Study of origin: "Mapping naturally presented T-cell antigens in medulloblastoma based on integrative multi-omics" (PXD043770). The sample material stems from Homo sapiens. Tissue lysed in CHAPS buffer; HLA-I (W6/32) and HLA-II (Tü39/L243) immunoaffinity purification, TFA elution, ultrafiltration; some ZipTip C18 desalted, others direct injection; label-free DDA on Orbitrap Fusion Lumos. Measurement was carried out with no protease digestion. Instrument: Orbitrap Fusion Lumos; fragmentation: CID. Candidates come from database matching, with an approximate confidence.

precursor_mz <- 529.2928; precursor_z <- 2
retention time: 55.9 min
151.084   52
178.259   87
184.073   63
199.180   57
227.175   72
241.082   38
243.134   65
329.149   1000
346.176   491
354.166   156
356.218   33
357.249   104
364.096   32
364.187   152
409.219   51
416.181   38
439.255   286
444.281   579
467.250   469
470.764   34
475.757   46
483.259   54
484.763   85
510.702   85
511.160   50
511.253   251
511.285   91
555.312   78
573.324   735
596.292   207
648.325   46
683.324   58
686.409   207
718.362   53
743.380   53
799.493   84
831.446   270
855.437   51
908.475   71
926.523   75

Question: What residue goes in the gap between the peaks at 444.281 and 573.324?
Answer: The gap equals 129.043 and corresponds to glutamate (E), which has a residue mass of 129.043.

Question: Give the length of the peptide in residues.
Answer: Its length is 9 residues.

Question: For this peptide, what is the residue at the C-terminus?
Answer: Leucine or isoleucine, i.e. L/I.

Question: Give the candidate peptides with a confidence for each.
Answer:
1. EELIESPKL | secure

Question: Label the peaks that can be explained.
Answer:
357.249 y3
444.281 y4
573.324 y5
686.409 y6
799.493 y7
555.312 y5-H2O
241.082 b2-H2O
354.166 b3-H2O
467.250 b4-H2O
596.292 b5-H2O
683.324 b6-H2O
908.475 b8-H2O
199.180 int. LI-CO
227.175 int. LI
243.134 int. EL
356.218 int. ELI

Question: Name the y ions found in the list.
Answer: y3, y4, y5, y6 and y7.